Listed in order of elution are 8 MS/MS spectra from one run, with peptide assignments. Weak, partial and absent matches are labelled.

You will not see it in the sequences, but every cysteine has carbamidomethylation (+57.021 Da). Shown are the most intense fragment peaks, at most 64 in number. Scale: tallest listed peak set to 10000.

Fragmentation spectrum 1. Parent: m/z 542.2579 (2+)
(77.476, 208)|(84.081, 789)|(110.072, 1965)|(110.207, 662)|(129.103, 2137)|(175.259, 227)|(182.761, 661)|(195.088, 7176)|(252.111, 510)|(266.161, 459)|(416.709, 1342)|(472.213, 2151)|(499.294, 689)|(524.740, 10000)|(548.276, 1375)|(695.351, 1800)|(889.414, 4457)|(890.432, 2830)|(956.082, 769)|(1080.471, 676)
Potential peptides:
1. GHGHFTQSGR	probable, 90%
PTMs: none | Formula: C45H66N18O14 | Bonds covered: 4 of 9 | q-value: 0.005 | Stretches of unproven order: G1-H2, T6-R10
Annotated peaks: imm H at 110.072; b2 at 195.088; b3 at 252.111; y7^2+ at 416.709; y5 at 548.276; y6 at 695.351; y8 at 889.414

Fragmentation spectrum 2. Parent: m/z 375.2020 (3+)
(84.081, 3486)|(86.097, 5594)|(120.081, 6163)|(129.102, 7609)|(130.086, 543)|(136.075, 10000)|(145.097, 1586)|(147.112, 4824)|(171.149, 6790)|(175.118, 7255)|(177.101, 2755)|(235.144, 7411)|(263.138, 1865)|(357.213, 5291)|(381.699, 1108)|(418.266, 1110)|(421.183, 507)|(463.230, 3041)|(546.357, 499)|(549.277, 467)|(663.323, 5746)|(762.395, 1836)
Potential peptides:
1. VVYVNKMDR	confident, 99%
PTMs: none | Formula: C49H82N14O14S | Bonds covered: 6 of 8 | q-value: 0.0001 | Stretches of unproven order: M7-D8
Annotated peaks: imm K-NH3 at 84.081; imm Y at 136.075; a2 at 171.149; y1 at 175.118; int. VY-CO at 235.144; int. VY at 263.138; y6^2+ at 381.699; y3 at 421.183; y7^2+ at 463.230; y4 at 549.277; y5 at 663.323; y6 at 762.395

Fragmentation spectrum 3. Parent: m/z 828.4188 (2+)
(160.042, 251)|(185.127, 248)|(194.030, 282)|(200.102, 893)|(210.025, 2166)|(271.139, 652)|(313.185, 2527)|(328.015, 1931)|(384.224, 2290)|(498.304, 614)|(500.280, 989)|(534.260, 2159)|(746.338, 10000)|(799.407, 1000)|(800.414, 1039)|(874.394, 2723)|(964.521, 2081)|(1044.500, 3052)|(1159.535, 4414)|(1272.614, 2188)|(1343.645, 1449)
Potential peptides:
1. IAQALDGLQPDTGSGGR	confident, 99%
PTMs: none | Formula: C68H114N22O26 | Bonds covered: 8 of 16 | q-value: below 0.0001 | Stretches of unproven order: I1-A2, G7-L8, P10-D11, T12-R17
Annotated peaks: b2 at 185.127; int. AQ at 200.102; int. AQA at 271.139; b3 at 313.185; b4 at 384.224; y6 at 534.260; y8 at 746.338; y9 at 874.394; y11 at 1044.500; y12 at 1159.535; y13 at 1272.614; y14 at 1343.645

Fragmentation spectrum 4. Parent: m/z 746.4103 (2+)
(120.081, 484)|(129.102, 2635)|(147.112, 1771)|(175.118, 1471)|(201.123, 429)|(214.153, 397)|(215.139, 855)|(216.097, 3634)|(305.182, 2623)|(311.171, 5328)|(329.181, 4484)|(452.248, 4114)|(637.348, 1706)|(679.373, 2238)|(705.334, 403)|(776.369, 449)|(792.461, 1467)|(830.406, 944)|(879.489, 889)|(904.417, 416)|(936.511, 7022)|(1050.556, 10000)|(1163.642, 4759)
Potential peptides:
1. ISQLNGSINIFSAK	confident, 99%
PTMs: none | Formula: C66H110N18O21 | Bonds covered: 10 of 13 | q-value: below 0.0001 | Stretches of unproven order: I1-S2, N9-I10, S12-A13
Annotated peaks: imm F at 120.081; y1-H2O at 129.102; y1 at 147.112; b2 at 201.123; int. SQ at 216.097; y3 at 305.182; b3-H2O at 311.171; b3 at 329.181; y4 at 452.248; y12-H2O^2+ at 637.348; y6 at 679.373; y7 at 792.461; y8 at 879.489; y9 at 936.511; y10 at 1050.556; y11 at 1163.642

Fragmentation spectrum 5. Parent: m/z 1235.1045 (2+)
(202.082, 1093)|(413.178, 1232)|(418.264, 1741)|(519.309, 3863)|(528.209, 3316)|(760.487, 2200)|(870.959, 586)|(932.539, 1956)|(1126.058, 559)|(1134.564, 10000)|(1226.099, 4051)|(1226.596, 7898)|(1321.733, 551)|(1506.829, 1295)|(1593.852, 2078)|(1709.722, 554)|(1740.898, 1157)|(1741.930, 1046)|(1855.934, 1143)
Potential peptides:
1. SNPWEDFSGQFNKGDKITGTIK	probable, 90%
PTMs: none | Formula: C110H165N29O36 | Bonds covered: 10 of 21 | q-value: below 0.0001 | Stretches of unproven order: S1-N2, P3-E5, G9-Q10, F11-K13, G14-D15, K16-I17, G19-K22
Annotated peaks: b2 at 202.082; int. PWE at 413.178; y4 at 418.264; y5 at 519.309; int. PWED at 528.209; y7 at 760.487; y16^2+ at 870.959; y9 at 932.539; y20-NH3^2+ at 1126.058; y20^2+ at 1134.564; precursor-H2O^2+ at 1226.099; precursor-NH3^2+ at 1226.596; y12 at 1321.733; y14 at 1506.829; y15 at 1593.852; b15 at 1709.722; y16 at 1740.898; y17 at 1855.934

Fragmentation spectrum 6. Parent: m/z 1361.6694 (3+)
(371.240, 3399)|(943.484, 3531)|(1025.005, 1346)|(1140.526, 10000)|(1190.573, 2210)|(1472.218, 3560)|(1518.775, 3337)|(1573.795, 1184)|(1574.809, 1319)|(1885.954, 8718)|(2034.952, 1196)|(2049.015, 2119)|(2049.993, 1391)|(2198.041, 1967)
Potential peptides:
1. ELRYEGQYTPPSEQGSLVYPGNVGVFNWGSVSVDPVR	possible, 60%
Annotated peaks: y3 at 371.240; y18^2+ at 943.484; y19^2+ at 1025.005; b9 at 1140.526; y28^2+ at 1472.218; y14 at 1518.775; y18 at 1885.954; b18 at 2034.952; y19 at 2049.015; b19 at 2198.041

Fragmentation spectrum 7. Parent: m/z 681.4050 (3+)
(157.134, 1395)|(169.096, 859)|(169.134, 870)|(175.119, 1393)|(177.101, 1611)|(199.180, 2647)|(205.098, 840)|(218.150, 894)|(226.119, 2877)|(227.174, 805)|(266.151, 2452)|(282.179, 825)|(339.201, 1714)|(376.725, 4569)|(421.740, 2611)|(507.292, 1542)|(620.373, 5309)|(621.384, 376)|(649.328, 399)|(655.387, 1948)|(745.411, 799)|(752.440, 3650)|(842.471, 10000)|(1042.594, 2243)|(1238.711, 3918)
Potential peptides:
1. AIPALPQIPVSLPSQLLER	probable, 90%
PTMs: none | Formula: C94H160N24O26 | Bonds covered: 5 of 18 | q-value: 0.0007 | Stretches of unproven order: A1-P3, A4-I8, P9-V10, S11-L12, P13-E18
Annotated peaks: a2 at 157.134; int. PA at 169.096; y1 at 175.119; int. LL-CO at 199.180; int. PQ at 226.119; int. LL at 227.174; b3 at 282.179; int. LPQ at 339.201; y7^2+ at 421.740; int. PALPQ at 507.292; int. PALPQI at 620.373; y7 at 842.471; y9 at 1042.594; y11 at 1238.711

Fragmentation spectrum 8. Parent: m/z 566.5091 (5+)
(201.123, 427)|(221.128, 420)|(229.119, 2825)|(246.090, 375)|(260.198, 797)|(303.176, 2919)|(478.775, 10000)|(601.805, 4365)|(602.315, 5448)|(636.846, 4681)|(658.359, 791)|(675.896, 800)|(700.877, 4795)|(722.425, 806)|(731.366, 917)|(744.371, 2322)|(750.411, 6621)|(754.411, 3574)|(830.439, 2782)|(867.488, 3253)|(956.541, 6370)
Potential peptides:
1. GKGITPEALLTFIDGLDMPAEAKAELK	probable, 90%
PTMs: none | Formula: C127H210N30O40S | Bonds covered: 7 of 26 | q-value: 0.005 | Stretches of unproven order: G1-A8, L10-I13, D14-G15, D17-M18, P19-E25, L26-K27
Annotated peaks: int. ID-CO at 201.123; int. ID at 229.119; y2 at 260.198; y9^2+ at 478.775; y11^2+ at 601.805; y12^2+ at 658.359; y14^2+ at 744.371; b8 at 754.411; b9 at 867.488; y9 at 956.541

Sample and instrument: Source organism: Pseudomonas putida KT2440. Sample details: strain: PaW85 (KT2440 isogenic); material: whole cells; genotype: rluA deletion; medium: M9 glucose + casamino acids; time: mid-log phase. Protein cleavage by trypsin. Analysis was carried out on LTQ Orbitrap XL.